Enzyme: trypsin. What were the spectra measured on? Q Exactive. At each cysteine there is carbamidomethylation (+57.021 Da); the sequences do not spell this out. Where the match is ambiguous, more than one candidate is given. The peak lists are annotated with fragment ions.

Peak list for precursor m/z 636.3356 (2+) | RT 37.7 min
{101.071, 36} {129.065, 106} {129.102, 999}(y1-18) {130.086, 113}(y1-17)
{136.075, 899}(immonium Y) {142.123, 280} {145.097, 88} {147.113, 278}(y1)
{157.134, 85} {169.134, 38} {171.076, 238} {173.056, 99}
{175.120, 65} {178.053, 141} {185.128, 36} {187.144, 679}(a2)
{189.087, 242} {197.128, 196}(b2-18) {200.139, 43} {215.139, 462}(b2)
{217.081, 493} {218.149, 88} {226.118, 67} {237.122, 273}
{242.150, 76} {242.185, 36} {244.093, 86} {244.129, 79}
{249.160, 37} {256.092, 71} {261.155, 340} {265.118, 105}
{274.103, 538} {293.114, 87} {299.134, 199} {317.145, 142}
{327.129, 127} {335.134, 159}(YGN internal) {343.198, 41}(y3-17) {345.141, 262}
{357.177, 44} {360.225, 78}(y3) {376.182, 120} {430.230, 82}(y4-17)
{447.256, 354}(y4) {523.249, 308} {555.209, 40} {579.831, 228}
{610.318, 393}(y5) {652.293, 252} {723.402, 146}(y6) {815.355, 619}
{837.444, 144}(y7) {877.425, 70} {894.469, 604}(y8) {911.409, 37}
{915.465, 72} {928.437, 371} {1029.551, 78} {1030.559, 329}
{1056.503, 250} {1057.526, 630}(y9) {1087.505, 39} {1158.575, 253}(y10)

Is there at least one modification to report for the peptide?
Modifications to report: none.

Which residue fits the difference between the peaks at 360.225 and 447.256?
The separation is 87.031, consistent with serine (S) at residue mass 87.032.

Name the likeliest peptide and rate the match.
ITYGNLYSNVK [high]
Looks chimeric with: TDGALYEFDNK (2+), giving 217.081 [b2], 261.155 [y2], 274.103 [b3], 345.141 [b4], 376.182 [y3], 523.249 [y4], 652.293 [y5], 815.355 [y6], 928.437 [y7], 1056.503 [y9]